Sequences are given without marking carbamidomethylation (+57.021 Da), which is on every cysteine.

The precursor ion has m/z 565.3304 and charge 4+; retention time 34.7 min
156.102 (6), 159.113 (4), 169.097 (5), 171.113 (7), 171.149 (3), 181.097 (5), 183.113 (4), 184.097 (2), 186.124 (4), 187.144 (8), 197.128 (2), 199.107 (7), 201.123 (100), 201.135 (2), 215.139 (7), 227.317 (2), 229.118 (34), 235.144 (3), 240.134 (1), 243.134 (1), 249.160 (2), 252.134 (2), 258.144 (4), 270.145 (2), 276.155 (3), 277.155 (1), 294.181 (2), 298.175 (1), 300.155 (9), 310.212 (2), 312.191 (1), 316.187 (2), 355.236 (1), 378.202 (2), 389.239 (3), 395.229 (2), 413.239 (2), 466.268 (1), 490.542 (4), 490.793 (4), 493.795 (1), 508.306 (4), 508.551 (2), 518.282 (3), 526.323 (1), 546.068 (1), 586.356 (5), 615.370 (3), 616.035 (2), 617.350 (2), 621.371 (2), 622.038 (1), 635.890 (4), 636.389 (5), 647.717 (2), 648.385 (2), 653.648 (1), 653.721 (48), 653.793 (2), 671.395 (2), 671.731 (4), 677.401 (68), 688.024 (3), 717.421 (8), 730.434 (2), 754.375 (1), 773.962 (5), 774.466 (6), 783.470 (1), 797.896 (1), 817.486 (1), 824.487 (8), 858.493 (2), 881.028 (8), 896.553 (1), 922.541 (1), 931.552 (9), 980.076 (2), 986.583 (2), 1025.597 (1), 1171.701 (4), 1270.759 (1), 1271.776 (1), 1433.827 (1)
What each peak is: 169.097 [int(AP)], 171.113 [int(PT-CO)], 181.097 [int(PT-H2O)], 186.124 [int(GK)], 187.144 [int(TL-CO)], 197.128 [int(TL-H2O)], 199.107 [int(PT)], 201.123 [a2], 215.139 [int(TL)], 229.118 [b2], 243.134 [int(EI)], 249.160 [int(LY-CO)], 252.134 [int(APT-H2O)], 258.144 [y2-H2O], 270.145 [int(APT)], 276.155 [y2], 277.155 [int(LY)], 294.181 [int(PTL-H2O)], 298.175 [int(TLT-H2O)], 300.155 [b3], 312.191 [int(PTL)], 316.187 [int(TLT)], 378.202 [int(TLY)], 389.239 [y3], 413.239 [int(PTLT)], 490.542 [y17^4+], 490.793 [y17^4+ iso1], 493.795 [y8^2+], 508.306 [y18^4+], 518.282 [y4], 526.323 [int(PTLTL)], 586.356 [y10^2+], 617.350 [y5], 621.371 [y16^3+], 635.890 [y11^2+], 636.389 [y11^2+ iso1], 653.721 [y17^3+], 677.401 [y18^3+], 717.421 [y12^2+], 730.434 [y6], 773.962 [y13^2+], 774.466 [y13^2+ iso1], 824.487 [y14^2+], 858.493 [y7], 881.028 [y15^2+], 922.541 [y16-H2O^2+], 931.552 [y16^2+], 980.076 [y17^2+], 986.583 [y8], 1171.701 [y10], 1433.827 [y12]
Peptide: DIAPTLTLYVGKKQLVEIEK
How sure: almost certain
Modified residues: none
Molecular formula: C104H176N24O31
Monoisotopic mass: 2257.2933 Da
Matched intensity: 86%
Bond coverage: 16 of 19
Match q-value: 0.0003
Precursor neutral mass: 2257.292 Da
Order taken from the database: D1-I2, G11-K12, E19-K20

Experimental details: Protein digestion was performed with trypsin. The experiment used HCD for fragmentation.